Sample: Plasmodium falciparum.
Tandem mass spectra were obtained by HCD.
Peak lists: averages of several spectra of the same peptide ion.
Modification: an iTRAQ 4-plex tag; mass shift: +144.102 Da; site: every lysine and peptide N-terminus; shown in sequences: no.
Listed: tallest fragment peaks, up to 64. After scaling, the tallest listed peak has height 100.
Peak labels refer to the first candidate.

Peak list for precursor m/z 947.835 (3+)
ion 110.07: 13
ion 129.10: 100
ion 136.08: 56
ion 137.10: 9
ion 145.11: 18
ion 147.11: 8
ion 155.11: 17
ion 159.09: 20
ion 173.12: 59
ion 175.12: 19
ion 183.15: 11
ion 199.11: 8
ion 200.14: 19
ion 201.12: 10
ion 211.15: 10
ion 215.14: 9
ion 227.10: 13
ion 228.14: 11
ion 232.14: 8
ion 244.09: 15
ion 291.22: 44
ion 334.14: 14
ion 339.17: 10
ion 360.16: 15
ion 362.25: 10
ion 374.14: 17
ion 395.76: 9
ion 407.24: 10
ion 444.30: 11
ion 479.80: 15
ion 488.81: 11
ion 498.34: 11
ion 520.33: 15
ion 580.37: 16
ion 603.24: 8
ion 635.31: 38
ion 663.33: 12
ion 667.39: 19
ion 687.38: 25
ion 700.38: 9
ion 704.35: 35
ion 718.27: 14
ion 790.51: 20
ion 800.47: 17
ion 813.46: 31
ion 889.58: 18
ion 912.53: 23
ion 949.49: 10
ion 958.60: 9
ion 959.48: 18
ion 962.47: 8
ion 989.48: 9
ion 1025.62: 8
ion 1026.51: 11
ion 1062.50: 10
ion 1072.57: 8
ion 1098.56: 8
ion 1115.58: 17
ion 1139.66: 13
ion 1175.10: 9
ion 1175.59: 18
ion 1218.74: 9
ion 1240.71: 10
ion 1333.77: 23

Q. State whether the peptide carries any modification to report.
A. Yes, the following: oxidation on M12.

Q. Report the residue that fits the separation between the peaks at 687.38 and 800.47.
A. A difference of 113.09 is observed; it matches leucine or isoleucine (L/I), residue mass 113.08.

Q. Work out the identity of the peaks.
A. 145.11 (intact tag) | 175.12 (y1) | 232.14 (b1) | 444.30 (b3) | 498.34 (y4) | 687.38 (b5) | 800.47 (b6) | 813.46 (y7) | 912.53 (y8) | 1025.62 (y9) | 1098.56 (b9-NH3) | 1115.58 (b9) | 1139.66 (y10) | 1240.71 (y11)

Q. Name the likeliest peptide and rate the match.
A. SVLNELSNNPEM(ox)LTNLVSNNPILR
Est. probability: 0.99
Alternative assignments: none in contention

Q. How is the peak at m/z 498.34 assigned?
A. The peak at m/z 498.34 is assigned to y4, which represents the last 4 residues (PILR), charge 1+.

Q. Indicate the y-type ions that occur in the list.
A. y1, y4, y7, y8, y9, y10 and y11.

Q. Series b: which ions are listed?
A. b1, b3, b5, b6 and b9.